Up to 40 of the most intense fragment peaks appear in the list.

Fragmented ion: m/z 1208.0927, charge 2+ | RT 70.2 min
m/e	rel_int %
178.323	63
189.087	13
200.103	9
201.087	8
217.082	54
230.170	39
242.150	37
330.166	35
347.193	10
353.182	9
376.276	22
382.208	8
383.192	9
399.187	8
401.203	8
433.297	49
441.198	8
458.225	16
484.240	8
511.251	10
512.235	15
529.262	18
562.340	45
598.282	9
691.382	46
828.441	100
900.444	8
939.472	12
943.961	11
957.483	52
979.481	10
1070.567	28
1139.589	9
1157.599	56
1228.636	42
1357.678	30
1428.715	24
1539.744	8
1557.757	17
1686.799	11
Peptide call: SELQASLEEAEASLEHEEGK[TMT6plex]
Estimated confidence: 99%
Chemical formula: C98[13C]4H164N25[15N]O41 | Order not fixed by the main ion series: S1-E2
Peak identities: 189.09 -> a2, 200.10 -> int. QA, 201.09 -> int. EA, 217.08 -> b2, 230.17 -> tag ion, 242.15 -> int. LQ, 330.17 -> b3, 376.28 -> y1, 401.20 -> int. ASLE, 433.30 -> y2, 441.20 -> b4-17, 458.23 -> b4, 511.25 -> b5-18, 512.24 -> b5-17, 529.26 -> b5, 562.34 -> y3, 598.28 -> b6-18, 691.38 -> y4, 828.44 -> y5, 900.44 -> y14(2+), 939.47 -> y6-18, 943.96 -> y15(2+), 957.48 -> y6, 979.48 -> y16(2+), 1070.57 -> y7, 1139.59 -> y8-18, 1157.60 -> y8, 1228.64 -> y9, 1357.68 -> y10, 1428.72 -> y11, 1539.74 -> y12-18, 1557.76 -> y12, 1686.80 -> y13

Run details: Species: Mus musculus. The sample: strain: C57BL/6J; material: quadriceps muscle; extract: TiO2 phosphopeptide enrichment (acetyl-lysine flow-through); sex: male; mixed groups: young, aged, aged + Corylin, pooled reference. Enzyme: trypsin. Mass spectrometer: Orbitrap Fusion Lumos.